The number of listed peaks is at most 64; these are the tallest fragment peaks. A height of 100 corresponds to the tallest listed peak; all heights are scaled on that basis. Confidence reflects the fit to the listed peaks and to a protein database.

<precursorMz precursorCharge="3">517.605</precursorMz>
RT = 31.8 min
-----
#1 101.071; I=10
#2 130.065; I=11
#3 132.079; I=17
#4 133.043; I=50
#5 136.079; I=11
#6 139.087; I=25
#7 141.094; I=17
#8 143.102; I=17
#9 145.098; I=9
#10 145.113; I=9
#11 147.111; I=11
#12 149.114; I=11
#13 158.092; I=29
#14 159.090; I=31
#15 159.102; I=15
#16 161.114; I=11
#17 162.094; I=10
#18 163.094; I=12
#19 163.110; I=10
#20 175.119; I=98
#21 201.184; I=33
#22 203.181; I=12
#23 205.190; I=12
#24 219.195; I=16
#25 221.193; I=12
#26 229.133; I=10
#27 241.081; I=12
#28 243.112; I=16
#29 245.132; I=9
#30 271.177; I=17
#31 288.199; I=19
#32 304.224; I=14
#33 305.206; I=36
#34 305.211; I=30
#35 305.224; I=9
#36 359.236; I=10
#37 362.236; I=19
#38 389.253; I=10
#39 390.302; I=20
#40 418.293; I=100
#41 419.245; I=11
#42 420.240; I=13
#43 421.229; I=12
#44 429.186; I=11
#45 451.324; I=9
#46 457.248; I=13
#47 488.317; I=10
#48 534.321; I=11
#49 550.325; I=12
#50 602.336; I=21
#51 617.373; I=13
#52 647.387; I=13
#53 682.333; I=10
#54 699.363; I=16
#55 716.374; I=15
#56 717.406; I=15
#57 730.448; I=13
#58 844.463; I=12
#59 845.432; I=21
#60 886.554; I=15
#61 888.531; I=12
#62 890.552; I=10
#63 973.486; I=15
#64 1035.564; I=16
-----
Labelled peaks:
| m/z | ion |
|---|---|
| 175.12 | y1 +R |
| 288.20 | y2 +L |
| 602.34 | y4 +QW |
| 716.37 | y5 +N |
| 845.43 | y6 +E |
| 973.49 | y7 +Q |
| 418.29 | b1 +[+304.2054]-L |
| 158.09 | y1-NH3 |
| 271.18 | y2-NH3 |
| 457.25 | y3-NH3 |
| 229.13 | y3-NH3++ |
| 699.36 | y5-NH3 |
| 390.30 | a1 |
| 550.33 | a2 |
| 429.19 | int(NQW) |
| 101.07 | immonium Q |
| 133.04 | immonium C(cam) |
| 159.09 | immonium W |
| 305.21 | whole tag |
Sequences that fit:
1. [+304.2054]-LC[+57.0215]QENQWLR: high
Modifications: an iTRAQ 8-plex tag on the N-terminus and carbamidomethylation on C2; Monoisotopic mass: 1549.7978 Da; Share of listed intensity explained: 47%; Bonds covered: 7 of 8; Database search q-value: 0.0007; Observed mass: 1549.793 Da; Order not shown by the fragments: Q6-W7

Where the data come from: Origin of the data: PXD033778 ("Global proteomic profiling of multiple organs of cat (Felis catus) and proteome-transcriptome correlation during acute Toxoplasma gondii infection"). The sample is from Felis catus. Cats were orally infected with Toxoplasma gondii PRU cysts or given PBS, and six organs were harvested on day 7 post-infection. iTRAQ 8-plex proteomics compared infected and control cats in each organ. The sample: time: 7 days post-infection. Proteins were digested with trypsin. The instrument was TripleTOF 5600.